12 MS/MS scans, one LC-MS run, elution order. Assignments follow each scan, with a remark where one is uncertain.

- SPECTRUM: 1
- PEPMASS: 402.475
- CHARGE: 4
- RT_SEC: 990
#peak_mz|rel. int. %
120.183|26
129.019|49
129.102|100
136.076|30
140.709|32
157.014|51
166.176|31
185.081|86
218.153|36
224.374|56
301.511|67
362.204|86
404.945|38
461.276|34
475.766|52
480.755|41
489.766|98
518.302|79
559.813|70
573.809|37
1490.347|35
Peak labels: y1-H2O 129.102 | b9²⁺ 489.766 | y4 362.204 | b9-H2O²⁺ 480.755 | b11²⁺ 573.809 | y2 218.153 | y5 461.276
Candidate peptides:
1. RISRPHGSSPAVGSAK - highly likely, 90%

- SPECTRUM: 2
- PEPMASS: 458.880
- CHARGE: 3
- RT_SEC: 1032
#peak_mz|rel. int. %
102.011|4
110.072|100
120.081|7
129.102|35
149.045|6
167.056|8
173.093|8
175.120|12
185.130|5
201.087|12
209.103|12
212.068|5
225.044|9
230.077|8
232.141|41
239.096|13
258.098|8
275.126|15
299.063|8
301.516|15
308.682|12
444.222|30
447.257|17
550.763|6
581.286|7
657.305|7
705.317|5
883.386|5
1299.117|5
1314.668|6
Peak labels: imm. H 110.072 | y2 232.141 | y4 444.222 | b2 275.126 | y1 175.120 | AE internal 201.087 | HA internal 209.103 | TA internal 173.093 | y5 581.286 | imm. F 120.081 | y10²⁺ 550.763 | b6-H2O 705.317
Candidate peptides:
1. HHAEFTAHPDGR - more likely than not, 75%

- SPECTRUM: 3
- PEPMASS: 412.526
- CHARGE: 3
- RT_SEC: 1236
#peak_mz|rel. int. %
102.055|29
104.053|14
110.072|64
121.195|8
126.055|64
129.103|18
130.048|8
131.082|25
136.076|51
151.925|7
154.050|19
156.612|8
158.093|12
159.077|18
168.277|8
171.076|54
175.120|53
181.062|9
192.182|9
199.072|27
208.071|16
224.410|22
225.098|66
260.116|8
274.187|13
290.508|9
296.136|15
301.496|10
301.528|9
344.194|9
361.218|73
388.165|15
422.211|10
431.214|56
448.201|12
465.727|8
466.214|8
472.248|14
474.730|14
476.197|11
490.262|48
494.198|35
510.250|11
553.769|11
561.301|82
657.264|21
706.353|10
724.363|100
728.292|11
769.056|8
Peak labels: nothing assigned
Candidate peptides: unknown

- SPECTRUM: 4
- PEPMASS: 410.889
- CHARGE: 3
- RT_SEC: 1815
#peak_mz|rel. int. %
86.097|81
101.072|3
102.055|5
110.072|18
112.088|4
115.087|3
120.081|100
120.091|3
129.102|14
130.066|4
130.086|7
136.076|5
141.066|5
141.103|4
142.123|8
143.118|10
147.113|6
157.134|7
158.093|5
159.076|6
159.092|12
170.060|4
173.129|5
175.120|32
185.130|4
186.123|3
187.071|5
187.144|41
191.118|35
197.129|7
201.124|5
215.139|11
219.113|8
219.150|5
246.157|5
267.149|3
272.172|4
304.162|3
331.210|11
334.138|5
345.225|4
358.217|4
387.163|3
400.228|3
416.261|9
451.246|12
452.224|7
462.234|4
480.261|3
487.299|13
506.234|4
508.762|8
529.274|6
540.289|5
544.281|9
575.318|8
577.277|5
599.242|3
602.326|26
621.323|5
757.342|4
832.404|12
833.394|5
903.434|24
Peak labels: nothing assigned
Candidate peptides: not identified

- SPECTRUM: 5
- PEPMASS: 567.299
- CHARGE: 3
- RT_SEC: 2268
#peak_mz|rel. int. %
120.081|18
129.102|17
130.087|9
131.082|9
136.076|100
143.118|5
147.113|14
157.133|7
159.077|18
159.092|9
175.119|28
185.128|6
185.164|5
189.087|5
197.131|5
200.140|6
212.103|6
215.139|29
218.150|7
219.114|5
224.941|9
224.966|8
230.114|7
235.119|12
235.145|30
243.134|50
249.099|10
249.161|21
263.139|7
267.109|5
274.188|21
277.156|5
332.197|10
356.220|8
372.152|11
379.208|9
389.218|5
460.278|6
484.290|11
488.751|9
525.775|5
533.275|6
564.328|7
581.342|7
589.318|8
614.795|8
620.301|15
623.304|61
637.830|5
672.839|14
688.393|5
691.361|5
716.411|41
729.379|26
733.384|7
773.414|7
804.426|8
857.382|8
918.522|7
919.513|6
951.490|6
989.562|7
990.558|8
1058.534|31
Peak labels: y12²⁺ 623.304 | b2 243.134 | a2 215.139 | y1 175.119 | y14²⁺ 729.379 | y13²⁺ 672.839 | y9²⁺ 488.751 | y12-NH3²⁺ 614.795 | b3 356.220 | y7 691.361
Candidate peptides:
1. LEIVPGDREMTAAAAR - highly likely, 90%

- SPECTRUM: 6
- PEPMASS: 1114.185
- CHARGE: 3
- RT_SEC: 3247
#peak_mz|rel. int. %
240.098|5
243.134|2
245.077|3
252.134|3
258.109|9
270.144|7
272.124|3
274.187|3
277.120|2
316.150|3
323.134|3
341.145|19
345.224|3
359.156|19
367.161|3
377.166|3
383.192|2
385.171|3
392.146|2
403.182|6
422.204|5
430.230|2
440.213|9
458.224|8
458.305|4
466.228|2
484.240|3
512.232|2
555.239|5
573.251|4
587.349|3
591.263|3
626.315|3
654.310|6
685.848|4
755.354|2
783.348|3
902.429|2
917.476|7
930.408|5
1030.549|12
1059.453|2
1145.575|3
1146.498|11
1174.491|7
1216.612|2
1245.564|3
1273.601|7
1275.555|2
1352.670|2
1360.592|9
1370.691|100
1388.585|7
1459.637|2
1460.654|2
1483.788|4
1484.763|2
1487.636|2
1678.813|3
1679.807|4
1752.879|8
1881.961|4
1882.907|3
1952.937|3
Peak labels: nothing assigned
Candidate peptides: unknown

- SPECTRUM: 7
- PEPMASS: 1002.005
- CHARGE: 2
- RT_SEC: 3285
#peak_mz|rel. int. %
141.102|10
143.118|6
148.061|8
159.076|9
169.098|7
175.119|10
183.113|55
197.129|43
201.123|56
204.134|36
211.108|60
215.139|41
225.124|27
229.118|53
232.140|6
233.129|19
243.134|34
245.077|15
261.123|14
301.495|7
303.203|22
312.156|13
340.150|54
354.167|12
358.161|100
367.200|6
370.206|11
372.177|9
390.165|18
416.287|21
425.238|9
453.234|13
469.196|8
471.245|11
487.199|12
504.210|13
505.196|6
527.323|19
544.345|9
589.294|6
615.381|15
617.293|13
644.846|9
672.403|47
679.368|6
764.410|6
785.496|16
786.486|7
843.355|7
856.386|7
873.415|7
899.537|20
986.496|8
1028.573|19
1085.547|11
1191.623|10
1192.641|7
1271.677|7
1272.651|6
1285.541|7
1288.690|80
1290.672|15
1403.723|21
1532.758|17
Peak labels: nothing assigned
Candidate peptides: unidentified

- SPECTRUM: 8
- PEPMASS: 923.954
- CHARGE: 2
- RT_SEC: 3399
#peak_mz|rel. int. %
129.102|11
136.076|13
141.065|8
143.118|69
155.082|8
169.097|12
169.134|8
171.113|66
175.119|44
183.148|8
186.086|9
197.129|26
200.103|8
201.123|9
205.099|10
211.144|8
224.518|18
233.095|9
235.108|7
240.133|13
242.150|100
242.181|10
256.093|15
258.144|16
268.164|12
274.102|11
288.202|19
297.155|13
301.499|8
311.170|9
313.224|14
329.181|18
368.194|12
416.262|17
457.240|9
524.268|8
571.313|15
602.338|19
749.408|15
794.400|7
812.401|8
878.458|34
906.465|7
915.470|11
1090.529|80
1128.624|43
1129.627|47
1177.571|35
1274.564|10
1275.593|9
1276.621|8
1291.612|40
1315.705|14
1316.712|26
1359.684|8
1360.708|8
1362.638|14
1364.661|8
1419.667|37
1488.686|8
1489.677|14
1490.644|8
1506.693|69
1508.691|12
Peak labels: nothing assigned
Candidate peptides: unassigned

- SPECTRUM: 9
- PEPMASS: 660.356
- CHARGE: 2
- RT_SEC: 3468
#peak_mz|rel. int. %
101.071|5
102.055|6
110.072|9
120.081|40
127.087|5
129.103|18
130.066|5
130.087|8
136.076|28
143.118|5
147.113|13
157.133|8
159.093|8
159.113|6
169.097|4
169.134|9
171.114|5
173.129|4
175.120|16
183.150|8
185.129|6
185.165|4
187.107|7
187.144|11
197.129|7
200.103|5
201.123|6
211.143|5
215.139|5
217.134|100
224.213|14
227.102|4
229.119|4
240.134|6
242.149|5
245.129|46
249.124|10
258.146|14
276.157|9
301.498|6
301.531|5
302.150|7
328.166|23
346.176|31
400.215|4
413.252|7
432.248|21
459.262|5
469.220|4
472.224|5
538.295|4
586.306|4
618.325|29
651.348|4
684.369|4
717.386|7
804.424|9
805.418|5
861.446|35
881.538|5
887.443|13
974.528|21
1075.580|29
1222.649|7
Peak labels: nothing assigned
Candidate peptides: no reliable match

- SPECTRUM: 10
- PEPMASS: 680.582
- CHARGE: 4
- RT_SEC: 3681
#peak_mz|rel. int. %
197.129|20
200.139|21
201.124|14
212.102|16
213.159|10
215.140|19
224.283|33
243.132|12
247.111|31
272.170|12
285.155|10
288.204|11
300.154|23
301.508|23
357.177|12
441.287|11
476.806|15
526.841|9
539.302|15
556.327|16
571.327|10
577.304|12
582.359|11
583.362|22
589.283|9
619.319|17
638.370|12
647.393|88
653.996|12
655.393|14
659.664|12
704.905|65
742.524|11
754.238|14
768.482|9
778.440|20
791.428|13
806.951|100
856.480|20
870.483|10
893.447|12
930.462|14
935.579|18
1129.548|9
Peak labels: nothing assigned
Candidate peptides: none found

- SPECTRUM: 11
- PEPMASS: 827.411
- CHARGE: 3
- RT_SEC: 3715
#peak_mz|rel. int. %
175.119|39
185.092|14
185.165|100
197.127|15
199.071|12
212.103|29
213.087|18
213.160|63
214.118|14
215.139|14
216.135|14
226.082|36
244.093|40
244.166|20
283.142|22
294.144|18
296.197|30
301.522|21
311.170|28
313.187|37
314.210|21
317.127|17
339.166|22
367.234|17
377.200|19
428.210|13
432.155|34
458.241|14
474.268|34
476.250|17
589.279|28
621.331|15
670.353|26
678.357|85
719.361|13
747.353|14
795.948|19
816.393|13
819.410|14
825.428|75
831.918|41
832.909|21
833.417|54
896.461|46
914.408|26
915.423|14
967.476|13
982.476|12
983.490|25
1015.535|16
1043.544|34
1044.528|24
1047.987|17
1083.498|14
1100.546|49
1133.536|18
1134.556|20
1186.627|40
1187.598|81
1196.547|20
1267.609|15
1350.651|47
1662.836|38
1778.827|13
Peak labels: nothing assigned
Candidate peptides: no confident match

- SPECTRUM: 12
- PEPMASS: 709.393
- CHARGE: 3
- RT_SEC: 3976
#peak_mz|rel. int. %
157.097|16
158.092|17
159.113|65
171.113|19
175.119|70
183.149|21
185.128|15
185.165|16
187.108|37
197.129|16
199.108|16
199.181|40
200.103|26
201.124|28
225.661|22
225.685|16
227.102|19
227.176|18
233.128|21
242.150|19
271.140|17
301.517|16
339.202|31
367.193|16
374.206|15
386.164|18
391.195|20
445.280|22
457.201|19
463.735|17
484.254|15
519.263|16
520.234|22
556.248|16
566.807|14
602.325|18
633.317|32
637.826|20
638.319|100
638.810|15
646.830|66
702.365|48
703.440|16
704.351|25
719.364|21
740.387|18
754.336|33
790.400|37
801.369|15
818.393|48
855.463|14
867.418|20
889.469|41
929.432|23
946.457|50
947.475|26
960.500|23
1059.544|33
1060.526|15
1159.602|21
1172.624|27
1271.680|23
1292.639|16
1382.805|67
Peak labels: y1 175.119 | a2 159.113 | y8 946.457 | y7 818.393 | b2 187.108 | y9 1059.544 | y5 633.317 | y10 1172.624 | y6 704.351 | y8-NH3 929.432 | y11 1271.680 | y4 520.234 | y3 391.195 | AAV internal 242.150 | DQAA internal 386.164 | QAA internal 271.140 | y1-NH3 158.092 | y7-NH3 801.369 | b9 855.463
Candidate peptides:
1. SVIDQAAAVVILQNALESER - highly likely, 90%

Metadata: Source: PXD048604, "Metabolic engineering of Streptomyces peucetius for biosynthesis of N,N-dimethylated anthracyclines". Source species: Streptomyces peucetius subsp. caesius. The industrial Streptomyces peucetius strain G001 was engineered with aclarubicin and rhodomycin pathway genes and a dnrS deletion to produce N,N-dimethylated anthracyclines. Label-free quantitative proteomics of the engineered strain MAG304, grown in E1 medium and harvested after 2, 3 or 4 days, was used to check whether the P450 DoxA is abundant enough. Proteolytic enzyme: trypsin. Run on Q Exactive HF, fragmented with HCD.